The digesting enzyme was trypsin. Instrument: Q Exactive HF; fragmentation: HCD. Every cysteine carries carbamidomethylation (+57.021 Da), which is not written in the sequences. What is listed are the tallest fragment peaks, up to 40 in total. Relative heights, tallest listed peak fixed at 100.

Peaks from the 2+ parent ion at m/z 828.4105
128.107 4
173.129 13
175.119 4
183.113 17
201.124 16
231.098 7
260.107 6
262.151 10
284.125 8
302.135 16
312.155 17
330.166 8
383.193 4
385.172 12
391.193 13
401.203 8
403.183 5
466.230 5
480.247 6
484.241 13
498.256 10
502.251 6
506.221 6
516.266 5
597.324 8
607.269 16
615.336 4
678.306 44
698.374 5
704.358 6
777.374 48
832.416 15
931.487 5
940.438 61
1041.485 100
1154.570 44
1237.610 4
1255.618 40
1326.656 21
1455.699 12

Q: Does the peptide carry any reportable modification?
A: Nope.

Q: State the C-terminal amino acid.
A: The residue is arginine (R).

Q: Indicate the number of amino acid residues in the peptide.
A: The peptide has 15 residues.

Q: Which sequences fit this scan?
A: VTEATLTYVATDESR
Estimated probability: 99%

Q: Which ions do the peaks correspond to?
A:
a2 173.129
y1 175.119
b2-H2O 183.113
b2 201.124
int(TE) 231.098
y2 262.151
int(TEA-H2O) 284.125
int(TEA) 302.135
b3-H2O 312.155
b3 330.166
b4-H2O 383.193
y3 391.193
b4 401.203
int(TEAT) 403.183
b5-H2O 484.241
b5 502.251
y4 506.221
b6-H2O 597.324
y5 607.269
b6 615.336
y6 678.306
b7-H2O 698.374
y7 777.374
y8 940.438
y9 1041.485
y10 1154.570
y11-H2O 1237.610
y11 1255.618
y12 1326.656
y13 1455.699

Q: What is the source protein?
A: Acyl-CoA thioesterase (E6A55_02350, A0AAE6DES9), residues 112 to 126 (other genes whose proteins hold it: 1).